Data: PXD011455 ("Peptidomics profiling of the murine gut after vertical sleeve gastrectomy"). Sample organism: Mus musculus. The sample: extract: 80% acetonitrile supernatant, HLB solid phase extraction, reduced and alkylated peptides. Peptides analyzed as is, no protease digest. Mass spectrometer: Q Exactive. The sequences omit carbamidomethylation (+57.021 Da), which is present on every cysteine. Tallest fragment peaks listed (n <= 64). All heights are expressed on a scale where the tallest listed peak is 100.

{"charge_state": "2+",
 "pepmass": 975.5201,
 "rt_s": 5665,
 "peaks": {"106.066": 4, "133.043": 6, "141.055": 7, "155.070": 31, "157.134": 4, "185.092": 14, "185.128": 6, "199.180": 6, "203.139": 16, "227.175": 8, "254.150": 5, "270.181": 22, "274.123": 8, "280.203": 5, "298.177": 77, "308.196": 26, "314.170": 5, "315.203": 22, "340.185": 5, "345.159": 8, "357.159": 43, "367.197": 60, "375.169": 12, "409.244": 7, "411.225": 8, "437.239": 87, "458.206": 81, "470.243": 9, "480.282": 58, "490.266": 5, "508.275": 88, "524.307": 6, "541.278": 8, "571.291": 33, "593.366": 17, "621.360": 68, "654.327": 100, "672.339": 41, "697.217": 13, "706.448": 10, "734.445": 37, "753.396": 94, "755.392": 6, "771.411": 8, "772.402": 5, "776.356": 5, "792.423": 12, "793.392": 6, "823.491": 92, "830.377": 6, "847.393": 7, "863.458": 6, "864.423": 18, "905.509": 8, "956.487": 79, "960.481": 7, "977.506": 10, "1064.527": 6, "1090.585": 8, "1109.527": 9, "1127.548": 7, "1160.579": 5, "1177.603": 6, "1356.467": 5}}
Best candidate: [Acetyl]-AALCLTVNAGNPPLEALLA, probability 0.99
Modifications: acetylation on the N-terminus
Chemical formula: C86H144N22O27S
Backbone bonds with an ion: 9 of 18
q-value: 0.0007
Organism: Mus musculus
Measured neutral mass: 1949.026 Da
Order not shown by the fragments: A1-A2, N8-A9, G10-N11, P12-L17, L18-A19
Peak assignments:
immonium C(cam): 133.043
b2: 185.092
y2-H2O: 185.128
int(LL-CO): 199.180
y2: 203.139
int(LL): 227.175
a3: 270.181
int(LC): 274.123
b3: 298.177
int(PPL): 308.196
int(LEA): 314.170
int(PLE): 340.185
int(ALC): 345.159
int(CLT-H2O): 357.159
int(CLT): 375.169
int(PLEA): 411.225
int(PPLE): 437.239
b4: 458.206
int(PPLEA): 508.275
int(PLEAL): 524.307
b5: 571.291
int(PPLEAL): 621.360
b6-H2O: 654.327
b6: 672.339
b7-H2O: 753.396
b7: 771.411
y8: 823.491
b9: 956.487
b11: 1127.548